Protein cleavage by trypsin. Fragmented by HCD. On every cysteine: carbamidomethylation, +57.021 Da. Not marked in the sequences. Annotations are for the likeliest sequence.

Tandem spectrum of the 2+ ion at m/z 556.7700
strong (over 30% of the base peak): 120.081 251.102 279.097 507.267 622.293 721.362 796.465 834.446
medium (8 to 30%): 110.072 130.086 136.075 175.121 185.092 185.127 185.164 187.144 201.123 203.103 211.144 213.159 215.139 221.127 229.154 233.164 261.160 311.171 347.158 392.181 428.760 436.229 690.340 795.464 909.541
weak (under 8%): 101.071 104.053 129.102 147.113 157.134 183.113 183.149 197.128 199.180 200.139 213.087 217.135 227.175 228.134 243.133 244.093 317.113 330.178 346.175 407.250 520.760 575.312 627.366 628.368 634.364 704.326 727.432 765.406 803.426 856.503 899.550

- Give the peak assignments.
  175.121 = y(1) +R; 436.229 = y(4) +GFG; 507.267 = y(5) +A; 622.293 = y(6) +D; 721.362 = y(7) +V; 834.446 = y(8) +I; 279.097 = b(2) +N[Deamidated]Y; 392.181 = b(3) +I; 251.102 = a(2); 185.164 = int(IV-CO); 213.159 = int(IV); 244.093 = int(DAG); 120.081 = F immonium; 136.075 = Y immonium

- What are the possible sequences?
  N[Deamidated]YIVDAGFGR
Reliability: 99%

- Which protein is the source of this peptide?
  Arylamine N-acetyltransferase 1 (NAT1, P18440), residues 118 to 127.

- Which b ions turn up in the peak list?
  b2 and b3.

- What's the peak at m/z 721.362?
  The peak at m/z 721.362 comes from y(7), that is, the last 7 residues (VDAGFGR), charge 1+.

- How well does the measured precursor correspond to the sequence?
  Expected m/z 556.7722; deviation -3.9 ppm.